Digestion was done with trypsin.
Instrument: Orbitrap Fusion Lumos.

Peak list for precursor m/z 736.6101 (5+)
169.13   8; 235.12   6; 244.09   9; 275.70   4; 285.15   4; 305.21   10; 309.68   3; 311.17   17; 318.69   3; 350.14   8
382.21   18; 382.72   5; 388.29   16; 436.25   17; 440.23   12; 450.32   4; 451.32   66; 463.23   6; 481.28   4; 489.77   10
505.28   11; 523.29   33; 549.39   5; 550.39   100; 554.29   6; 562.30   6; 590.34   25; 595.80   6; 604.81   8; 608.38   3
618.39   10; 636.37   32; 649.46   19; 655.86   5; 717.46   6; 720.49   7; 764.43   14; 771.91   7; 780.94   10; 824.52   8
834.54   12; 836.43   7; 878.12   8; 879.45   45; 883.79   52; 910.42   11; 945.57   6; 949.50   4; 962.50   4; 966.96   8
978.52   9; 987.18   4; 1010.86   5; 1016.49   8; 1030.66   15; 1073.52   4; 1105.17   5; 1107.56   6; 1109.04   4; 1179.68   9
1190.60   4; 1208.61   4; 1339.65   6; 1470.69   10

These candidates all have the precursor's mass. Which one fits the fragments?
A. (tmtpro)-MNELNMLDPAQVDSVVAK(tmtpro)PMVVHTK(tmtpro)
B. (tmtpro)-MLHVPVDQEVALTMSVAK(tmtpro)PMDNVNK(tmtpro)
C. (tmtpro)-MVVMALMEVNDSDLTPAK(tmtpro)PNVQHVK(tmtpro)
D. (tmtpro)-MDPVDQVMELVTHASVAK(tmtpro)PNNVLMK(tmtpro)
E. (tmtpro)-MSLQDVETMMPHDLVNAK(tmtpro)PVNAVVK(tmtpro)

E
Matched b and y ion counts: 2 for A, 3 for B, 4 for C, 3 for D and 27 for E.

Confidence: secure
Ions assigned: 550.39 y(2)+; 451.32 y(1)+; 883.79 b(18)+++; 879.45 b(5)+; 523.29 b(2)+; 636.37 b(3)+; 649.46 y(3)+; 382.21 internal PVNA; 311.17 internal PVN; 436.25 b(1)+; 1030.66 y(7)+; 764.43 b(4)+; 834.54 y(5)+; 910.42 b(13)++; 505.28 b(2)-H2O+; 305.21 cleaved tag; 1470.69 b(10)+; 244.09 internal QD; 978.52 b(6)+; 966.96 b(14)++; 350.14 internal PHD; 1016.49 b(15)++; 824.52 y(10)++; 720.49 y(4)+; 717.46 internal VNAK(tmtpro); 235.12 internal PH; 562.30 internal PHDLV; 1107.56 b(7)+; 1339.65 b(9)+; 463.23 internal PHDL; 1105.17 y(15)++; 1010.86 b(22)+++; 1208.61 b(8)+; 275.70 y(2)++; 987.18 b(21)+++; 1073.52 b(16)++; 1109.04 b(17)++; 481.28 internal PVNAV; 285.15 internal VNA; 1190.60 b(8)-H2O+; 608.38 a(3)+